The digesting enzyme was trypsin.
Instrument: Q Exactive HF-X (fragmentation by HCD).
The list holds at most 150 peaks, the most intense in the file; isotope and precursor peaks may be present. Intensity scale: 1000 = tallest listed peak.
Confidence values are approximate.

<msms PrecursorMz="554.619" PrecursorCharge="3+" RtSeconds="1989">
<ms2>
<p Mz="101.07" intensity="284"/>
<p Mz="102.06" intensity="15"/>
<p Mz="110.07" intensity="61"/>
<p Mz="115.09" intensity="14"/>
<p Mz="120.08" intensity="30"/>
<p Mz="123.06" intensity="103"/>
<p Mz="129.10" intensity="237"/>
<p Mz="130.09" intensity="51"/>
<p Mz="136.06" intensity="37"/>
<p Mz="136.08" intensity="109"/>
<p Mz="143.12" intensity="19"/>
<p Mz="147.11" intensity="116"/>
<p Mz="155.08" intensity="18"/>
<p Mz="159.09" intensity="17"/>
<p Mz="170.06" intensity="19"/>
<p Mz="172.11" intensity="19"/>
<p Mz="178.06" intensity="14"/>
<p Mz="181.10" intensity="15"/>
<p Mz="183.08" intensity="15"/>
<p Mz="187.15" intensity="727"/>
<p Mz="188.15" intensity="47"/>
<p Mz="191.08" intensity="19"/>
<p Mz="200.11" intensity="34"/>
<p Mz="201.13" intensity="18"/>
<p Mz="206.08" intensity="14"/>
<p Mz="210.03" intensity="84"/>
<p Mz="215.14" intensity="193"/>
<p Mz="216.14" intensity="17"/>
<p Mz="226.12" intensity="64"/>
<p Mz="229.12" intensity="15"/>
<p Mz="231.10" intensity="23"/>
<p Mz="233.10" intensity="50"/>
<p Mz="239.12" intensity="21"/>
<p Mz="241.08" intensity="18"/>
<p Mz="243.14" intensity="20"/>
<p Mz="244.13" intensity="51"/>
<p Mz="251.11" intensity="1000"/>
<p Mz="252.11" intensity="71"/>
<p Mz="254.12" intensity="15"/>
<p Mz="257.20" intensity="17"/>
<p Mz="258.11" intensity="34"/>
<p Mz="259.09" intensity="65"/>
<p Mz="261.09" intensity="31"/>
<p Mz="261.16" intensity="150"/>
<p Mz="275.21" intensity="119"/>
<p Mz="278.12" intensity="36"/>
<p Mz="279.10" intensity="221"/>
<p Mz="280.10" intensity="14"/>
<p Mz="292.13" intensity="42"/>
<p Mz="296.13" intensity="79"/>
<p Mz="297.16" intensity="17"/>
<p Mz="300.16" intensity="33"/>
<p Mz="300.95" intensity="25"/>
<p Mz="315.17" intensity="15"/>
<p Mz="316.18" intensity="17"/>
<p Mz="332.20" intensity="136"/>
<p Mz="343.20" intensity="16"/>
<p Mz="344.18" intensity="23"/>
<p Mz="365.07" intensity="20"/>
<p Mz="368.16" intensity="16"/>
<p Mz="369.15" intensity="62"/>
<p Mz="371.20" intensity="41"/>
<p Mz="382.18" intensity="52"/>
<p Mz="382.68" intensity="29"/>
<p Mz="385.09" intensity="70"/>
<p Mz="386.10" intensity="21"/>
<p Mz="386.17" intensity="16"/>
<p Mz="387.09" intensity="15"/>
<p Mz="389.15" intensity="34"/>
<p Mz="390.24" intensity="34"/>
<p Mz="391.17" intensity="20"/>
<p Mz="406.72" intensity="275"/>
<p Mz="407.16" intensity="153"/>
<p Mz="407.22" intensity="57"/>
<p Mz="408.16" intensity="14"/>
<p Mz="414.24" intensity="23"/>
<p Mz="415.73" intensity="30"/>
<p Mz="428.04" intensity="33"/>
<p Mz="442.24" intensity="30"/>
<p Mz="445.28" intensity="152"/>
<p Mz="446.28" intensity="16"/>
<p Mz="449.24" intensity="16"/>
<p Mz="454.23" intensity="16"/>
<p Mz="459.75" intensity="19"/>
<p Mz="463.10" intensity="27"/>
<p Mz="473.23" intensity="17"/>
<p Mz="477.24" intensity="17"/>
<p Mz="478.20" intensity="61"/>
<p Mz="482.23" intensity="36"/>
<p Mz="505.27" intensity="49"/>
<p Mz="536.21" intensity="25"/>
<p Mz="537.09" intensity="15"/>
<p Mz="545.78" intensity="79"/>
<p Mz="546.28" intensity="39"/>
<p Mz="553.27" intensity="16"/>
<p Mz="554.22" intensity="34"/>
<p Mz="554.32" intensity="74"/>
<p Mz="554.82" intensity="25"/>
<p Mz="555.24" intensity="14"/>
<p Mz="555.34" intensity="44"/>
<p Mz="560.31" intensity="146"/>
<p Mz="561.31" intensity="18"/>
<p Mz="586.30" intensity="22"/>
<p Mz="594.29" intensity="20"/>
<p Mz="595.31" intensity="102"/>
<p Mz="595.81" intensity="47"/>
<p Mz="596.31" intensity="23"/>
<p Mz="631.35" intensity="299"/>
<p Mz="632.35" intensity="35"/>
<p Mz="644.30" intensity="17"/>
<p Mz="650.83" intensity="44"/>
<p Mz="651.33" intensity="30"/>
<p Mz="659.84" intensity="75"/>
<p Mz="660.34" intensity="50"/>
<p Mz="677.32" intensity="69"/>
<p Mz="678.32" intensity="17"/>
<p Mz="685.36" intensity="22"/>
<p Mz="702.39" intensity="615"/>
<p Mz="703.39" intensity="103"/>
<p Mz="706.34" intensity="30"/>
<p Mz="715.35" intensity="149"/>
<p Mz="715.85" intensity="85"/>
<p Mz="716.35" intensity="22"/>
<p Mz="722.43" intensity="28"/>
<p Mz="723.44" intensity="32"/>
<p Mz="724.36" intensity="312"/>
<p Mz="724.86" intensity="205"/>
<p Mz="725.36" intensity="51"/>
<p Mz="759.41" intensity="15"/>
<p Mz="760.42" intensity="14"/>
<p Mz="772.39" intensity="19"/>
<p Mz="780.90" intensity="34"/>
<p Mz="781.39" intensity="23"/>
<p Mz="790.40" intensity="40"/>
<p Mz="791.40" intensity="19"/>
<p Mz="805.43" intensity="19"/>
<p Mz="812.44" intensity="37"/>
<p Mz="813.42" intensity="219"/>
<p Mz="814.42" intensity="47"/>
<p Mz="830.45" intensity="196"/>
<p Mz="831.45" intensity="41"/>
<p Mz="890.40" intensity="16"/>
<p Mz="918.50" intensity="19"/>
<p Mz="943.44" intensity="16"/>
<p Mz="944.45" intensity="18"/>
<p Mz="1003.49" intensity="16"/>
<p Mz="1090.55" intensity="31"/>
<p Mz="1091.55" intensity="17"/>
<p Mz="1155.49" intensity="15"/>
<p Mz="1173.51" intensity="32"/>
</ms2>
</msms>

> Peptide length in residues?
15 residues.

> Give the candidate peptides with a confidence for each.
TLEEVGDKLGDDDKK (99%)

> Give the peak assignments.
102.06 imm. E
129.10 y1-H2O
130.09 y1-NH3
147.11 y1
187.15 a2
188.15 a2 isotope
215.14 b2
216.14 b2 isotope
244.13 y4-H2O++
257.20 y2-H2O
275.21 y2
344.18 b3
390.24 y3
414.24 internal GDKL
459.75 y8++
473.23 b4
505.27 y4
545.78 y10++
546.28 y10++ isotope
595.31 y11++
595.81 y11++ isotope
596.31 y11++ 2nd isotope
650.83 y12-H2O++
651.33 y12-H2O++ isotope
659.84 y12++
660.34 y12++ isotope
677.32 y6
678.32 y6 isotope
715.35 y13-H2O++
715.85 y13-H2O++ isotope
716.35 y13-H2O++ 2nd isotope
724.36 y13++
724.86 y13++ isotope
725.36 y13++ 2nd isotope
772.39 y7-H2O
780.90 y14++
790.40 y7
791.40 y7 isotope
918.50 y8
1090.55 y10
1091.55 y10 isotope
Likely also present: DYQAADLANK (2+), giving y2 261.16, b2 279.10, y3 332.20, b3 407.16, y4 445.28, b4 478.20, y5 560.31, y6 631.35, y7 702.39, y8 830.45